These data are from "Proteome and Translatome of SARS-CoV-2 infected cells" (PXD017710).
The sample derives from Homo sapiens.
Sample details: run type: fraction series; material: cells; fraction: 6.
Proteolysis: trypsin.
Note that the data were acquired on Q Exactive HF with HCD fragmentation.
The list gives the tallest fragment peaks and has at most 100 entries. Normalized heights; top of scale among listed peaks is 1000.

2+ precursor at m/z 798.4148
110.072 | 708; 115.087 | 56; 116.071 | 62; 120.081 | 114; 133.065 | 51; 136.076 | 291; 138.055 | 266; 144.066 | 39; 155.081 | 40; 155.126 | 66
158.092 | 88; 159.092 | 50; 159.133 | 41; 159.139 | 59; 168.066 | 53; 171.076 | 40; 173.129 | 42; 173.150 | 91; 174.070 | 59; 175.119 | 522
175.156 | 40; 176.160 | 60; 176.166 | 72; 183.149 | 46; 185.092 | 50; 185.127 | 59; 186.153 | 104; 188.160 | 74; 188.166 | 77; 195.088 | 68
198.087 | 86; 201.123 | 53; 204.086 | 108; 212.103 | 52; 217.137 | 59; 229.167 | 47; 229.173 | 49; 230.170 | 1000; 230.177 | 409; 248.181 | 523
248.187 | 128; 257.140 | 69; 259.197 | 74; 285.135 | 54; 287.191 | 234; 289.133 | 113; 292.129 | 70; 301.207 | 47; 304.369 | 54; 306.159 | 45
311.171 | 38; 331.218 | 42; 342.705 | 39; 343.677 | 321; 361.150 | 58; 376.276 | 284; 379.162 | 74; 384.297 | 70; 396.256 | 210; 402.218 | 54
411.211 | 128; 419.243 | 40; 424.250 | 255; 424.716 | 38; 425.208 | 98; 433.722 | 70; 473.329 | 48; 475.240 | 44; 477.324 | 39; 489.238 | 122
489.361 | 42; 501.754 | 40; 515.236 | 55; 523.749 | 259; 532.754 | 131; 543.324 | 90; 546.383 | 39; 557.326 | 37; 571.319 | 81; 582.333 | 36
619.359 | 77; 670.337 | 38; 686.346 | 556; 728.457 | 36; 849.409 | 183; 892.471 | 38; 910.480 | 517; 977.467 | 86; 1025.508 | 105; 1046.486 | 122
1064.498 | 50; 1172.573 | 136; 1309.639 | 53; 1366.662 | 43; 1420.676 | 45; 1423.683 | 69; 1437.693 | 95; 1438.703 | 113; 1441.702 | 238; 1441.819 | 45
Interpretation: [TMT6plex]-GHFDYQSLLMR [99%]
Mods: a TMT 6/10/11-plex tag on the N-terminus; Calculated monoisotopic mass: 1594.8129 Da; Matched intensity: 56%; Backbone bonds with an ion: 10 of 10; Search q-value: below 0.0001; Source protein: Ubiquitin-conjugating enzyme E2 Z (UBE2Z, Q9H832); Position in protein: 306-316; Protein's organism: Homo sapiens
Identified fragments:
imm H: 110.072
imm F: 120.081
imm Y: 136.076
y1-NH3: 158.092
internal-SL-CO: 173.129
y1: 175.119
internal-SL: 201.123
intact tag: 230.170
internal-HF-CO: 257.140
a1: 259.197
internal-HF: 285.135
b1: 287.191
y2-NH3: 289.133
internal-YQ: 292.129
y2: 306.159
internal-YQS-H2O: 361.150
internal-YQS: 379.162
a2: 396.256
y3-NH3: 402.218
y3: 419.243
b2: 424.250
b5(2+): 425.208
b6(2+): 489.238
b7-H2O(2+): 523.749
b7(2+): 532.754
a3: 543.324
b3: 571.319
y5: 619.359
b4: 686.346
b5: 849.409
y7-H2O: 892.471
y7: 910.480
b6: 977.467
y8: 1025.508
b7-H2O: 1046.486
b7: 1064.498
y9: 1172.573
y10: 1309.639